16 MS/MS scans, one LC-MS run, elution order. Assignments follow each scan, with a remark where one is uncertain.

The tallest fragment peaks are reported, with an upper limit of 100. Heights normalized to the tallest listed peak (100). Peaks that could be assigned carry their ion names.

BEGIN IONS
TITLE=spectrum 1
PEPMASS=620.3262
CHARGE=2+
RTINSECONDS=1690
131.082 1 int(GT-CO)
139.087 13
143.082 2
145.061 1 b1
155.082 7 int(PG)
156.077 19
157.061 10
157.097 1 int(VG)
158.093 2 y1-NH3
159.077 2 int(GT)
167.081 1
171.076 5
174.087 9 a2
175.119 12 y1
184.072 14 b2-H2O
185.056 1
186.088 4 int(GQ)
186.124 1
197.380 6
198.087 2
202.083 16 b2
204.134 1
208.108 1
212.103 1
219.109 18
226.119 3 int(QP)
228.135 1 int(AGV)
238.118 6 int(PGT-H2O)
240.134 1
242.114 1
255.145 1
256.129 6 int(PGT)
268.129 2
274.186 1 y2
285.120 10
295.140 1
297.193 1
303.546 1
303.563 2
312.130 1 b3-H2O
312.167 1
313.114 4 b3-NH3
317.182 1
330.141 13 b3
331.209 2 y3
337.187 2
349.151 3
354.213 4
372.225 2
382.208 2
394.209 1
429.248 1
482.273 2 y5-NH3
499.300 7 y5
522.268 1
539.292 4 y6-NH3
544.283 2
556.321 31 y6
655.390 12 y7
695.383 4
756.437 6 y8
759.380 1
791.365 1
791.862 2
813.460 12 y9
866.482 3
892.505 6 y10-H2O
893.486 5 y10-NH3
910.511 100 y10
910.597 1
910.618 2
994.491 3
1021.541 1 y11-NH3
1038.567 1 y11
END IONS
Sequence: (cam)-SGQPGTVGPAGVR
Match confidence: probable
Precursor mass error: +0.9 ppm
Cleavages seen: 11 of 12
Organism: Equus caballus

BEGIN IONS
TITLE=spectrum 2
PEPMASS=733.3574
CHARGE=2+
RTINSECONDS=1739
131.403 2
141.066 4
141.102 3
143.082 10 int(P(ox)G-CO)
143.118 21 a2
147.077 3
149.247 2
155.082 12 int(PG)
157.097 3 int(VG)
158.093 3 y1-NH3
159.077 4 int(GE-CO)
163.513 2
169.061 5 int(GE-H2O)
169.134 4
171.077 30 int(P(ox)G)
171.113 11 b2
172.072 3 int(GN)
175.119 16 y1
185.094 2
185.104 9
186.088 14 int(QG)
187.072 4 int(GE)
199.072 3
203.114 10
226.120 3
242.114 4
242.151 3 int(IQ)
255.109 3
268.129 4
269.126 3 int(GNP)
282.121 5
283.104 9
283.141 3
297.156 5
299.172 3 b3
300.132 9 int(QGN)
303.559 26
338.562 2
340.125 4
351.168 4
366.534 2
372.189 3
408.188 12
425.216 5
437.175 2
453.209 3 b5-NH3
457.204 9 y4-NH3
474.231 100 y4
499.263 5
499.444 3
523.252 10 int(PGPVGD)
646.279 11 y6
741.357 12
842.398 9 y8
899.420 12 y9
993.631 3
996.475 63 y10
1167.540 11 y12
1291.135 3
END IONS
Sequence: GIQGNPGPVGDP(ox)GER
Match confidence: favoured

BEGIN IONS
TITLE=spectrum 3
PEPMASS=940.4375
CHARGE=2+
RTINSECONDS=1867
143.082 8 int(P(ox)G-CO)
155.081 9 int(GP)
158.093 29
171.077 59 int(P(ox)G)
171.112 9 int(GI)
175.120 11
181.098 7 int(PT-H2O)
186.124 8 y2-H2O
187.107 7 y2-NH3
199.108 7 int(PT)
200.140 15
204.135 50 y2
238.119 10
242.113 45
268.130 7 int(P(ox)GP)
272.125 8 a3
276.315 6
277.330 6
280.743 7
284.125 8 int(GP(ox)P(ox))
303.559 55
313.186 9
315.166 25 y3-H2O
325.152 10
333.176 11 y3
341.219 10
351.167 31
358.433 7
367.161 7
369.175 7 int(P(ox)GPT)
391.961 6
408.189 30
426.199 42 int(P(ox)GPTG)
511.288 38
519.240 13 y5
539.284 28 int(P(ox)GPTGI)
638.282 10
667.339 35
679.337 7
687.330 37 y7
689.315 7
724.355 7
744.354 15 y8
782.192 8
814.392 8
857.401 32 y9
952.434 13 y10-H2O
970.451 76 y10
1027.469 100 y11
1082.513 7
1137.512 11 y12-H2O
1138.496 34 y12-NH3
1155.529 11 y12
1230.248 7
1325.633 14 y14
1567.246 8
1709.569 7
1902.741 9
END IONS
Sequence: GEP(ox)GPTGIQGP(ox)P(ox)GPAGEEGK
Match confidence: uncertain
Close rivals: GEPGP(ox)TGIQGP(ox)P(ox)GPAGEEGK (outside chance)
Localization is not certain.

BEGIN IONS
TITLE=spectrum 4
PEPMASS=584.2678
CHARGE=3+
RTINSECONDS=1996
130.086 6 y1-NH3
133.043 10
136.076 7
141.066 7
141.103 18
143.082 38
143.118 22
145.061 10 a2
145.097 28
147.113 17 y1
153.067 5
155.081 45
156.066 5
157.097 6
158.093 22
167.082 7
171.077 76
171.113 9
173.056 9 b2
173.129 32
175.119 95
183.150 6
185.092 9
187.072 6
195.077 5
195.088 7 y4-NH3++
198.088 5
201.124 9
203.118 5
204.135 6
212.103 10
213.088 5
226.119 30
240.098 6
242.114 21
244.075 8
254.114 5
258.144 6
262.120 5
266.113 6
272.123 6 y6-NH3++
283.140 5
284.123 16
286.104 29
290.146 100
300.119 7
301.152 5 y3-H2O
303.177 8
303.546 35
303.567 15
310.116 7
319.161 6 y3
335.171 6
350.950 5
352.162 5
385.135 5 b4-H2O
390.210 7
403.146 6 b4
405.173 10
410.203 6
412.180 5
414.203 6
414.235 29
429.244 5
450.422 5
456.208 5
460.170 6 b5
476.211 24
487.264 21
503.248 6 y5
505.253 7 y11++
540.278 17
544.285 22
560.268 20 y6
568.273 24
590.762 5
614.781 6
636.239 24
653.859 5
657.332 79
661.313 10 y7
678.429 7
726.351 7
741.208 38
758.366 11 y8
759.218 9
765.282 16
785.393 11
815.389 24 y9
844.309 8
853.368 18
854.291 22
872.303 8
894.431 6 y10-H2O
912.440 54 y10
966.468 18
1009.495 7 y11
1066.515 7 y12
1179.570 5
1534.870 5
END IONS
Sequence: N(deam)GETGPQGPPGPTGPSGDK
Match confidence: probable
Precursor mass error: +0.6 ppm
Cleavages seen: 13 of 18
Organism: Equus caballus

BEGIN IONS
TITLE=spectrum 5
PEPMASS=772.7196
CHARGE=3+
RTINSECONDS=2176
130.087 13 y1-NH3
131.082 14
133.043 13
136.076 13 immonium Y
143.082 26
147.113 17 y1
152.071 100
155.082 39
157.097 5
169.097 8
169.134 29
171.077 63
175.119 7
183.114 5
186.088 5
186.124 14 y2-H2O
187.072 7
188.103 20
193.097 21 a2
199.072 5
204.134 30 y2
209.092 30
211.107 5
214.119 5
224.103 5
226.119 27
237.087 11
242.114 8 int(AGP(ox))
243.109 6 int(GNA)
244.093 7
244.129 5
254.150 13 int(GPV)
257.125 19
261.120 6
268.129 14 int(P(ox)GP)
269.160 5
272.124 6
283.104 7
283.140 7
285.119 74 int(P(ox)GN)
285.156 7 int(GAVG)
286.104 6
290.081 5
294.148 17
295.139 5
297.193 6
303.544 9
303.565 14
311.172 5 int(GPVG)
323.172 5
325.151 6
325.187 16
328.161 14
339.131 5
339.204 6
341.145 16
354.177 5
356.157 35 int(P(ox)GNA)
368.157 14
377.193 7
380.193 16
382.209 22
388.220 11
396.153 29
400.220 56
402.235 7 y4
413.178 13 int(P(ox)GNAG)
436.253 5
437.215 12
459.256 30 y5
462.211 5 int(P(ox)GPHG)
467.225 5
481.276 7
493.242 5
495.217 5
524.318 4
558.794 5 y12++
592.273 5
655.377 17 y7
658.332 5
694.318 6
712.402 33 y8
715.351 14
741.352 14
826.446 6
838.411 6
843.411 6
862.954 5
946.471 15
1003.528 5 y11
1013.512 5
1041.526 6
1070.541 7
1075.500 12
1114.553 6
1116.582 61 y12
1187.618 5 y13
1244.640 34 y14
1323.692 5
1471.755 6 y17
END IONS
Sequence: GYP(ox)GNAGP(ox)VGAVGAP(ox)GPHGPVGPTGK
Match confidence: outside chance

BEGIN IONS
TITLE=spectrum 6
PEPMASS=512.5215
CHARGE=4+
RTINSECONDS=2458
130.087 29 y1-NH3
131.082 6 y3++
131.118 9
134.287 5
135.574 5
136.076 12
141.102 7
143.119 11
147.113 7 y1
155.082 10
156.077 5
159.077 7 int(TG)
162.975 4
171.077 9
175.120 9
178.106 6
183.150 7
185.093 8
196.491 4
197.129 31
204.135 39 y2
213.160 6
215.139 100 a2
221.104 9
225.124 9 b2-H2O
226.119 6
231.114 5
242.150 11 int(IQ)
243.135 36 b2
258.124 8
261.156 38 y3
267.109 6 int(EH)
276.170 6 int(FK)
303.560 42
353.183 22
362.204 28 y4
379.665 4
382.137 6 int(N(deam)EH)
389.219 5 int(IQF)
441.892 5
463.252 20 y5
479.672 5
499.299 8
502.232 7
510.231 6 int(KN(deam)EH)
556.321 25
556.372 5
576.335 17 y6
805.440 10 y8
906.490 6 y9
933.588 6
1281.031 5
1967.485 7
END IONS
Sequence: IEIQFKN(deam)EHTTQITTGGK as its M+1 isotope
Match confidence: uncertain
Close rivals: IEIQ(deam)FKNEHTTQITTGGK as its M+1 isotope (outside chance); IEIQFKNEHTTQITTGGK as its M+2 isotope (outside chance)
A deamidated peptide is hard to tell from a heavier isotope of the unmodified one.
Organism: Equus caballus

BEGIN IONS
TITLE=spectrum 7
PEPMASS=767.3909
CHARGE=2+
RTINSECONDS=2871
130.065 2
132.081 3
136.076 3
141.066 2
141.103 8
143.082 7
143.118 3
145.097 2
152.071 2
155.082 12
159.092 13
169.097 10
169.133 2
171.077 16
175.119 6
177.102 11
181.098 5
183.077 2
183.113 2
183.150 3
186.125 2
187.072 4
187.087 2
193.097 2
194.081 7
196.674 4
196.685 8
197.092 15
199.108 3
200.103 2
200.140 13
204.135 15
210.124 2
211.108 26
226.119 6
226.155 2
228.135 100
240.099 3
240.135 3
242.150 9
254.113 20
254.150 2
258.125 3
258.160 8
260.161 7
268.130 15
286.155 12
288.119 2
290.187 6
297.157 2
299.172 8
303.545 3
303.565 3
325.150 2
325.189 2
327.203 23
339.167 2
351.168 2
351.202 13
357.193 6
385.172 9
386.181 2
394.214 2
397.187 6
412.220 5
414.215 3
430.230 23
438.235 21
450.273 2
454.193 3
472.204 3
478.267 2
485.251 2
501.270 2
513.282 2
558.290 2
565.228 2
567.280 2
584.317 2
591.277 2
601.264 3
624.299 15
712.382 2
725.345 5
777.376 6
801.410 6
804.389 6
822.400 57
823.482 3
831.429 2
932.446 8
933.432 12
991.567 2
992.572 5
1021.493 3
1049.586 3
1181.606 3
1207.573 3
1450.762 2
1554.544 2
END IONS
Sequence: unassigned

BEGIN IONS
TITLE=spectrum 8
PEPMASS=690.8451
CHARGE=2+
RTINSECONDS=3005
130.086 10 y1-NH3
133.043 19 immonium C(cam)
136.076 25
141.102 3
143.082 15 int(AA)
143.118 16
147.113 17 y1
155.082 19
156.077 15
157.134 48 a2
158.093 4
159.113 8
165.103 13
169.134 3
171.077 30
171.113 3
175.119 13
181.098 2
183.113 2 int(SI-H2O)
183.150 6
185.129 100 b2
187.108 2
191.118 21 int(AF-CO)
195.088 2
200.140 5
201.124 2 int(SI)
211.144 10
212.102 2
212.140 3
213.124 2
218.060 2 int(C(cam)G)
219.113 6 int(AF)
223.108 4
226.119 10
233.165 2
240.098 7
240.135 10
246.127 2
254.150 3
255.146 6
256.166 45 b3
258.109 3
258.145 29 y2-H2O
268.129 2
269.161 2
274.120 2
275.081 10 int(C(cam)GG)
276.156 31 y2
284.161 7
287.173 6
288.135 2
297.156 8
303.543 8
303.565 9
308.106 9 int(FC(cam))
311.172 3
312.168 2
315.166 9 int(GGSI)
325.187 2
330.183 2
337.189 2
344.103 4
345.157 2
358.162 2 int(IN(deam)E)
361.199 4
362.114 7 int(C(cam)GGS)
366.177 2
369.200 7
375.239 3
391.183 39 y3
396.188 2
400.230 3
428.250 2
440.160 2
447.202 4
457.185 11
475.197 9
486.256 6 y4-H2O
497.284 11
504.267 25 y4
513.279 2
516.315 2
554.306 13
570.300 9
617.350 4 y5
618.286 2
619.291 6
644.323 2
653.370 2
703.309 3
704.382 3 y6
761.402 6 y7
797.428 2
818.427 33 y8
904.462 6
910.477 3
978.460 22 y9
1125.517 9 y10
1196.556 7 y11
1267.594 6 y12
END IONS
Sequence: IAAFC(cam)GGSIIN(deam)EK
Match confidence: secure
Precursor mass error: +0.1 ppm
Cleavages seen: 12 of 12
Organism: Equus caballus

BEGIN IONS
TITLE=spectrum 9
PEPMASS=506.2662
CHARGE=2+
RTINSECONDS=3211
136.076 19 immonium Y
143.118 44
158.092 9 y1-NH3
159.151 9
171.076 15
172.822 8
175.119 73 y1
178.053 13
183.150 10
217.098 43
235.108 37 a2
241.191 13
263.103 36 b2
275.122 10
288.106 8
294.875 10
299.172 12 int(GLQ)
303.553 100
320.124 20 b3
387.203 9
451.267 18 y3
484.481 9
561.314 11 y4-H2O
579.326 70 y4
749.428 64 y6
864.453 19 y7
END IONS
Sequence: FN(deam)GLQYLR
Match confidence: secure
Precursor mass error: -0.7 ppm
Cleavages seen: 6 of 7

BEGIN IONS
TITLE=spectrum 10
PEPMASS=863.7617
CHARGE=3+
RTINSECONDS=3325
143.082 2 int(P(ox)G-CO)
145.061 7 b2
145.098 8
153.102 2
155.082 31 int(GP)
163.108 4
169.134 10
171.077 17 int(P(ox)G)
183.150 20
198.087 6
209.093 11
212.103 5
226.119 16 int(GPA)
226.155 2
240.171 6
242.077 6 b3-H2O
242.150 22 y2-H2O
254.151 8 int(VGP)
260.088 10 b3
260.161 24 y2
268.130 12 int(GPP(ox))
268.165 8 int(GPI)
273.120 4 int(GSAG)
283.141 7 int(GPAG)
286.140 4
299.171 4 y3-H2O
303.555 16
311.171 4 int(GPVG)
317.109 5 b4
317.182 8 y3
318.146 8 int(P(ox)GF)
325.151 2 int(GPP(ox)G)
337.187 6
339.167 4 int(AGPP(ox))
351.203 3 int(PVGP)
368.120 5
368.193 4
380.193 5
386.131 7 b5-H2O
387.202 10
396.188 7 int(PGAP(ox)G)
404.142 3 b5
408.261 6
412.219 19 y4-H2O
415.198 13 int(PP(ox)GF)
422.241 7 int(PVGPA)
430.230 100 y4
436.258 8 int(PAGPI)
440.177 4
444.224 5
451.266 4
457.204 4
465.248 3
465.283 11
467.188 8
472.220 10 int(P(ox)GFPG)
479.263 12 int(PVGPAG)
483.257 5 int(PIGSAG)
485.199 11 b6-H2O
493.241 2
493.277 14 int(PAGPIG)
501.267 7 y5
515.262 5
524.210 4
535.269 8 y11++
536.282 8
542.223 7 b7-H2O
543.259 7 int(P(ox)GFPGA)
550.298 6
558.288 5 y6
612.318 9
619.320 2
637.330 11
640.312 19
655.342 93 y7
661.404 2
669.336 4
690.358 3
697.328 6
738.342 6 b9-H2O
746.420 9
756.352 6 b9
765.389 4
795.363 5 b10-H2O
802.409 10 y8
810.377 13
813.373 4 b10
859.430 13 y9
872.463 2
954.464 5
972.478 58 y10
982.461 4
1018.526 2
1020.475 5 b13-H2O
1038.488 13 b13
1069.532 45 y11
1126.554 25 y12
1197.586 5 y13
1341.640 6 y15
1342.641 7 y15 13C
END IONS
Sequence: GSDGSVGPVGPAGPIGSAGPP(ox)GFPGAP(ox)GP(ox)K
Match confidence: favoured

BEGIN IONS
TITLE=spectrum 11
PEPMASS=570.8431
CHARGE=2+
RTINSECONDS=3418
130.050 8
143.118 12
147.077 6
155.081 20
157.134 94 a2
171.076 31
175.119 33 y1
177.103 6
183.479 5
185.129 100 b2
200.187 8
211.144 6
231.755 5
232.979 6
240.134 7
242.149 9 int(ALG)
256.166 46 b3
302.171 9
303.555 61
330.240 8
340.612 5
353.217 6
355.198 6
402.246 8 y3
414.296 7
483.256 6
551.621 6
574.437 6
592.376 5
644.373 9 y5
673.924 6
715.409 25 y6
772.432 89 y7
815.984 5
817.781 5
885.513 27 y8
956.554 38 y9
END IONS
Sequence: ALALGALQ(deam)NIR
Match confidence: probable
Precursor mass error: +4.7 ppm
Cleavages seen: 7 of 10
Organism: Equus caballus

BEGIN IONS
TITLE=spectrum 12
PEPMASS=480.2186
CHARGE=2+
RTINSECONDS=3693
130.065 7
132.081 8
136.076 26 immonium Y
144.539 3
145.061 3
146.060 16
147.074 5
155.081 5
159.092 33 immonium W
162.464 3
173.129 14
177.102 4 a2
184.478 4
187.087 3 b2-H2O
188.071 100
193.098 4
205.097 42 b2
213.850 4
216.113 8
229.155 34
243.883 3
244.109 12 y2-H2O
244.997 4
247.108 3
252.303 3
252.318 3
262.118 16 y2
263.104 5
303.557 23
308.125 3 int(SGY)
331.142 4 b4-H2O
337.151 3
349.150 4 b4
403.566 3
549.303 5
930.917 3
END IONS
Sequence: FGSGYVSGW
Match confidence: favoured

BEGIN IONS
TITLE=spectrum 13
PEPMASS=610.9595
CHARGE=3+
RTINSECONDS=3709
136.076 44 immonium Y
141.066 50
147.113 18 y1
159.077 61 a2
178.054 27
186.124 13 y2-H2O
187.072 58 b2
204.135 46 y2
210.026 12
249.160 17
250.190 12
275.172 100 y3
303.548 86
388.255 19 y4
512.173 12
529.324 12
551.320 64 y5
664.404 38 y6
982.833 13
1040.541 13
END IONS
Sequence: GEADAMSLDGGYLYIAGK
Match confidence: uncertain
Close rivals: GEADAM(ox)SLDGGFIYIAGK (uncertain)
More than one peptide fits the precursor and some of the fragments.

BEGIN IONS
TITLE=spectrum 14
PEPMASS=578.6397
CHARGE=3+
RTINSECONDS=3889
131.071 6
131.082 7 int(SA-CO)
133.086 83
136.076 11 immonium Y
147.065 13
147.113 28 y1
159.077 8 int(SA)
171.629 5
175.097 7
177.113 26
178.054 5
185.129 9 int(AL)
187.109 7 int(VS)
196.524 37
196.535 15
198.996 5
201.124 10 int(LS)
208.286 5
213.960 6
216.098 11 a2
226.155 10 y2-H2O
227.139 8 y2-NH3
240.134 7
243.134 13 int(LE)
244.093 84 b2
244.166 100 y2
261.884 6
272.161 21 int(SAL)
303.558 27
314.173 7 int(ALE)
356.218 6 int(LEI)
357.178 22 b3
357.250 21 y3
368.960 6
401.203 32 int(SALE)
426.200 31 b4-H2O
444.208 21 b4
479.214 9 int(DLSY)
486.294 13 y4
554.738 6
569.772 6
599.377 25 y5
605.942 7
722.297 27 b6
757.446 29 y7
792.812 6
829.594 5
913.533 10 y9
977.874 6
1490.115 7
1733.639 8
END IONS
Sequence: (cam)-ADLSYDVGVSALEIPK
Match confidence: favoured

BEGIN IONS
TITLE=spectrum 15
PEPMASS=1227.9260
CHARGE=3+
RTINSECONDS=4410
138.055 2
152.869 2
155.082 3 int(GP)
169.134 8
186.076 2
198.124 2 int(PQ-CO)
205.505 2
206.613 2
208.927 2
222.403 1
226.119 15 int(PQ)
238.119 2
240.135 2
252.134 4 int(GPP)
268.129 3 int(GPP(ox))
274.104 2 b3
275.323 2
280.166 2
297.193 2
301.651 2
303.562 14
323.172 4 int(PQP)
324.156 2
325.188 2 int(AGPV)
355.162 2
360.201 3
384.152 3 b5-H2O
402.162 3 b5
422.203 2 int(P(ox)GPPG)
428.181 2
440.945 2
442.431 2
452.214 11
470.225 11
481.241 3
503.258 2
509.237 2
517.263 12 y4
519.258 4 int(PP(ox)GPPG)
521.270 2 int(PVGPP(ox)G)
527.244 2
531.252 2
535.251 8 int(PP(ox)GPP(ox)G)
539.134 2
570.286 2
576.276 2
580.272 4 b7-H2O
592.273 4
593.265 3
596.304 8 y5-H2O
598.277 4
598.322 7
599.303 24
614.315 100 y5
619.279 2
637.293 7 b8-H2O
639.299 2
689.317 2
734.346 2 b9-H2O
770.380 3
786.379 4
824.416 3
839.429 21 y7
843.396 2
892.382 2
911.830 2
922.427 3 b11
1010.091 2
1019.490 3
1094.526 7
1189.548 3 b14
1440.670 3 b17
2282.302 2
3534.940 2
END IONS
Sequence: TGDAGPVGPP(ox)GPP(ox)GPPGPPGPPSGGFDFSFLPQPP(ox)QEK
Match confidence: uncertain

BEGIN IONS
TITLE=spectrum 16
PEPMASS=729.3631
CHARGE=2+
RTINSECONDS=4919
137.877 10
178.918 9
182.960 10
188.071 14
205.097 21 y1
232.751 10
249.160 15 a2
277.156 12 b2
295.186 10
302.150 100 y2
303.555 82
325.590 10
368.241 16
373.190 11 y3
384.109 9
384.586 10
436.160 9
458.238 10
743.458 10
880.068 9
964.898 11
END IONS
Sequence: LYITTC(cam)SFVAPW
Match confidence: probable
Precursor mass error: +3.8 ppm
Cleavages seen: 4 of 11
Organism: Equus caballus

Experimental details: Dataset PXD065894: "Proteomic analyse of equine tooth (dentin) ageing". Material from Equus caballus was analysed. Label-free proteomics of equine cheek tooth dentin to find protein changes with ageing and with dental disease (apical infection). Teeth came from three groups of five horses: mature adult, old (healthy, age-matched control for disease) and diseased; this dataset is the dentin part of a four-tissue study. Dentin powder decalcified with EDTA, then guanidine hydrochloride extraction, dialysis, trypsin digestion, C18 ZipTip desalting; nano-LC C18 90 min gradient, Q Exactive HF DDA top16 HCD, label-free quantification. Peptides were produced with trypsin as the protease. Acquisition was done on Q Exactive HF.